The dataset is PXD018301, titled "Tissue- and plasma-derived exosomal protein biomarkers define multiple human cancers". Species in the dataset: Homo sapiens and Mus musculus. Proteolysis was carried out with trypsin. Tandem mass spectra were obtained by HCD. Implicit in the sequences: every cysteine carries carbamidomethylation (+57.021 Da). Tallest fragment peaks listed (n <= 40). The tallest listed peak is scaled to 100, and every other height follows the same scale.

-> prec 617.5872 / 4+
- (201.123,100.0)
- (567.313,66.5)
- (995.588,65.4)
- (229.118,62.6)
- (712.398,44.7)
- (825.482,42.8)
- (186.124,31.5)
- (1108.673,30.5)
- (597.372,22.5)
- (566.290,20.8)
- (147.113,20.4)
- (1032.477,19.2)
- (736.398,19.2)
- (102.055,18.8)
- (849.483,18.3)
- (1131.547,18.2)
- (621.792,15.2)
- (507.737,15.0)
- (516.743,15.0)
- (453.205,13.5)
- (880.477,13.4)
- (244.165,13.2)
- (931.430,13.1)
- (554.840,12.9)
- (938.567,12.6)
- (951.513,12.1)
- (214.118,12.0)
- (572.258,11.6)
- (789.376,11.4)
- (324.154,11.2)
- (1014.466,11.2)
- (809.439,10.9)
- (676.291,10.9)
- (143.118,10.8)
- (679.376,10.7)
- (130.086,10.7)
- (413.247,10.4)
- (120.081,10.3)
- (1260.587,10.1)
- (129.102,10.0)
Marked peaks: 147.113 -> y1 +K, 597.372 -> y5, 712.398 -> y6 +D, 825.482 -> y7 +L, 413.247 -> y7(2+), 938.567 -> y8 +L, 995.588 -> y9 +G, 1108.673 -> y10 +L, 554.840 -> y10(2+), 229.118 -> b2 +VE, 1260.587 -> b11, 129.102 -> y1-H2O, 130.086 -> y1-NH3, 621.792 -> b11-H2O(2+), 201.123 -> a2, 453.205 -> internal LDSH, 102.055 -> imm. E
Best hit: VETELRGVCDTVLGLLDSHLIK
Estimated confidence: probable
Modifications: only the fixed ones; Formula: C107H183N29O35S; Intensity explained: 57%; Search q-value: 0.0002; From protein: 14-3-3 protein sigma (Sfn, O70456)
Likely also present: NVFDEAILAALEPPEPK (3+, m/z 618.33): 214.118 -> b2, 244.165 -> y2, 567.313 -> y5, 676.291 -> b6, 789.376 -> b7, 809.439 -> y7, 880.477 -> y8, 951.513 -> y9